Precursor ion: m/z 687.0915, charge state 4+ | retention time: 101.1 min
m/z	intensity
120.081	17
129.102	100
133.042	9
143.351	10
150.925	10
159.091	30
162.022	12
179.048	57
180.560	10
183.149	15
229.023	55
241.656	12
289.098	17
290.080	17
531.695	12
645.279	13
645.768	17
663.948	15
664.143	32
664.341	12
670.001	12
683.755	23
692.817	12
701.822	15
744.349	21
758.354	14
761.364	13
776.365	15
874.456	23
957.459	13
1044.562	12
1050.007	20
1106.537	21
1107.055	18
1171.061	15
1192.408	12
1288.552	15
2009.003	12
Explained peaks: 120.081 [F immonium], 133.042 [C(cam) immonium], 159.091 [W immonium], 179.048 [y1], 289.098 [y2-H2O], 290.080 [y2-NH3], 645.279 [b11++], 692.817 [b12-H2O++], 701.822 [b12++], 744.349 [y6-NH3], 758.354 [b13++], 761.364 [y6], 874.456 [y7], 1044.562 [y9]
Peptide candidates:
* KVPTFC[+57.0215]DHC[+57.0215]GSLLWGLLRQGLQC[+57.0215] - 90%
Mods: carbamidomethylation on C6, carbamidomethylation on C9 and carbamidomethylation on C23
Chemical formula: C120H189N35O33S3
Monoisotopic mass: 2744.3349 Da
Error: +0.7 ppm
Intensity explained: 35%
Backbone bonds with an ion: 7 of 22
Species: Homo sapiens
Measured neutral mass: 2744.337 Da

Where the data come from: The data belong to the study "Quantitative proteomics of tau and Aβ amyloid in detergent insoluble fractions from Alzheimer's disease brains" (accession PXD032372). The sample was sourced from Homo sapiens. Sample conditions: material: frontal cortex; clinical group: Alzheimer's disease. The digesting enzyme was Lys-N. Tandem mass spectra were obtained on Orbitrap Eclipse by means of HCD fragmentation.